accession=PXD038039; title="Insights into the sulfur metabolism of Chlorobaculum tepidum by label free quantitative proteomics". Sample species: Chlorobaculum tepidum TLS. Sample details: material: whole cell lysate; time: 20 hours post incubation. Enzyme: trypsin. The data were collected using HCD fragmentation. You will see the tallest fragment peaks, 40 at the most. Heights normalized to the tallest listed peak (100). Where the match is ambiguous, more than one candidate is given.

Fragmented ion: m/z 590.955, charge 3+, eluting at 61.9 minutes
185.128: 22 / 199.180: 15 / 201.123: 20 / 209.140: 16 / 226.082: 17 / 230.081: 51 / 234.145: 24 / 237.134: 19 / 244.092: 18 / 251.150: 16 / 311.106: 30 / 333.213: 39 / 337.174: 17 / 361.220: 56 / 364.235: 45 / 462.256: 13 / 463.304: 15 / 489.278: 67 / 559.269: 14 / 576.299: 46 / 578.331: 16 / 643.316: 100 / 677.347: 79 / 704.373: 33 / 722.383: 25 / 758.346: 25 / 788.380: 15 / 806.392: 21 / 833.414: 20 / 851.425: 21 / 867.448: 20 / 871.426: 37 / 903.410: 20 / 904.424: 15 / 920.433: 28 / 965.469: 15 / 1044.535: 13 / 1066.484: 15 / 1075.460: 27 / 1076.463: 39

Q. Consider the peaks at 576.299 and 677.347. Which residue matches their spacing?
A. Spacing 101.048 -> threonine (T), residue mass 101.048.

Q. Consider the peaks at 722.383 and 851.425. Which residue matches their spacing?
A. A gap of 129.042 fits glutamate (E), residue mass 129.043.

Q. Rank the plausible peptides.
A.
1. LIHVDGSENETNESVK: confident

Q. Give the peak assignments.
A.
  199.18 a(2)
  209.14 internal HV-CO
  226.08 internal EN-H2O
  237.13 internal HV
  244.09 internal EN
  251.15 internal IH
  333.21 y(3)
  364.24 b(3)
  462.26 y(4)
  463.30 b(4)
  559.27 y(5)-NH3
  576.30 y(5)
  578.33 b(5)
  677.35 y(6)
  704.37 b(7)-H2O
  722.38 b(7)
  788.38 y(7)-H2O
  806.39 y(7)
  833.41 b(8)-H2O
  851.43 b(8)
  903.41 y(8)-NH3
  920.43 y(8)
  965.47 b(9)

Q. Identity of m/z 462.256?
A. The annotation at m/z 462.256 is y(4), which stands for the last 4 residues (ESVK), charge 1+.

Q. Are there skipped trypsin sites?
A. The peptide contains none.

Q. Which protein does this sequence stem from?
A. Tetraacyldisaccharide 4'-kinase (lpxK, Q8KBV6), residues 229 to 244.

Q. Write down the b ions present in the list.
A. b3, b4, b5, b7, b8 and b9.